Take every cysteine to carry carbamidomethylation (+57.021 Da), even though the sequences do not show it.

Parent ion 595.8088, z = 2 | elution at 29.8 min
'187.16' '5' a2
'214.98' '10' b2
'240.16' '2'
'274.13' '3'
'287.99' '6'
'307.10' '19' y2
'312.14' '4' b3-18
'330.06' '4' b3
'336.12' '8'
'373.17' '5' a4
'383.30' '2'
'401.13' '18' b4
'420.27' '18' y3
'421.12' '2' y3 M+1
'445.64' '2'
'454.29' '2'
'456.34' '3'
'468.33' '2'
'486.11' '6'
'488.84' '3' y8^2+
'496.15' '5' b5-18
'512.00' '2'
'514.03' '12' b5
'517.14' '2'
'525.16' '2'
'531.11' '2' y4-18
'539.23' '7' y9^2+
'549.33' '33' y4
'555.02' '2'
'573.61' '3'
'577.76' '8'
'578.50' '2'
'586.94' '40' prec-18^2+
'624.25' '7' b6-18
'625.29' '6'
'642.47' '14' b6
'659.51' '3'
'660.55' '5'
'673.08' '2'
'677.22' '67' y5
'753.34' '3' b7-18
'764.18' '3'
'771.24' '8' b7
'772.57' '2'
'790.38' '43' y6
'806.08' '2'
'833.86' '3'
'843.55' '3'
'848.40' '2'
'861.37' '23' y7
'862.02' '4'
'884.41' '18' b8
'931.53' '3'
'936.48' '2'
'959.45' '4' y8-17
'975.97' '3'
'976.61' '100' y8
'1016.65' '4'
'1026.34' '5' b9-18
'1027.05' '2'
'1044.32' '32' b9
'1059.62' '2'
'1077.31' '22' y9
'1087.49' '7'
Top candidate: ITDALQELCK - near certain
PTMs: only the fixed ones | Chemical formula: C50H87N13O18S | Precursor mass error: +1.5 ppm | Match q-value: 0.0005 | Observed mass: 1189.603 Da | Stretches of unproven order: none

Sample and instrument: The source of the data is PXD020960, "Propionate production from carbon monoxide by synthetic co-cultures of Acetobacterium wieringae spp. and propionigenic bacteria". The study's record names Acetobacterium wieringae and Anaerotignum neopropionicum DSM 3847. Conditions of this sample: strain: Acetobacterium wieringae strain JM + Anaerotignum neopropionicum DSM 3847; material: cell pellet; treatment: carbon monoxide with 20 mM acetate; medium: basal medium with 1 mM formate, 0.1 g/L yeast extract, 20 mM acetate, CO/N2/CO2 (50:30:20) headspace; time: day 15; extract: SDS lysate, in-gel trypsin digest; fraction: gel slice 3. The protease used was trypsin. Spectra were acquired by CID fragmentation; the instrument was LTQ Orbitrap. Fragment tolerance: 0.5 m/z.